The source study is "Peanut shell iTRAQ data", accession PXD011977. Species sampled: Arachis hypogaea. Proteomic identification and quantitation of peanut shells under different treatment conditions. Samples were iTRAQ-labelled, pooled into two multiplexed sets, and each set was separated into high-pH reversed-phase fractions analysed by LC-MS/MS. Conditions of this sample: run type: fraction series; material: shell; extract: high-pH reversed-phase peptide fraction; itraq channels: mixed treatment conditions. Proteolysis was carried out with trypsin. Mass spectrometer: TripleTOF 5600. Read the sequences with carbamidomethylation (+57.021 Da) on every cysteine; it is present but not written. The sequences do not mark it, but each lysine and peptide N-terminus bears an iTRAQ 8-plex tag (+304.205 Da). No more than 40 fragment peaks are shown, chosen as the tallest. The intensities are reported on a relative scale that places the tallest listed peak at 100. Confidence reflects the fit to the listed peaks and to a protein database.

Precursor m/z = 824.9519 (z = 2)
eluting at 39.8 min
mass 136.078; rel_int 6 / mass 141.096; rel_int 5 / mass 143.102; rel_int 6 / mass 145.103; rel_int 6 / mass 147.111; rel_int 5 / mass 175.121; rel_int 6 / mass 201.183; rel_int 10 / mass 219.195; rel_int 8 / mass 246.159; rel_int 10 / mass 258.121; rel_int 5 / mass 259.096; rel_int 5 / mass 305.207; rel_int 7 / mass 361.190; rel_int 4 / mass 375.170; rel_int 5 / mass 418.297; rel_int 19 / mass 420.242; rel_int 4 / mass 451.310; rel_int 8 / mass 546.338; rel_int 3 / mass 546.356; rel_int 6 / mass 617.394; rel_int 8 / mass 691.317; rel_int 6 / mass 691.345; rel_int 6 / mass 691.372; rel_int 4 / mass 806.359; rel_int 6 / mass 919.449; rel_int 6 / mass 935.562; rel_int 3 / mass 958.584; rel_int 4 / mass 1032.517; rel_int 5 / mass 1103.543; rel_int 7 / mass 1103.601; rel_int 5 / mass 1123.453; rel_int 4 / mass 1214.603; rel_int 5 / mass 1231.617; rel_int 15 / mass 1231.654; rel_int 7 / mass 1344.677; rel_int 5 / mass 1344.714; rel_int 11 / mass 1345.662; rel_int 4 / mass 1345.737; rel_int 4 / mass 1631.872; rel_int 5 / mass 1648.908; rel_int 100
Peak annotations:
mz,ion
175.12,y1
691.35,y6
806.36,y7
919.45,y8
1032.52,y9
1231.62,y11
418.30,b1
546.36,b2
617.39,b3
958.58,b6
1214.60,y11-17
1648.91,precursor
Best match: IQAIIDESVNSR, very high
Modifications: only the fixed ones
Molecular formula: C63[13C]7H121N20[15N]O24
Monoisotopic mass: 1647.9099 Da
Share of listed intensity explained: 54%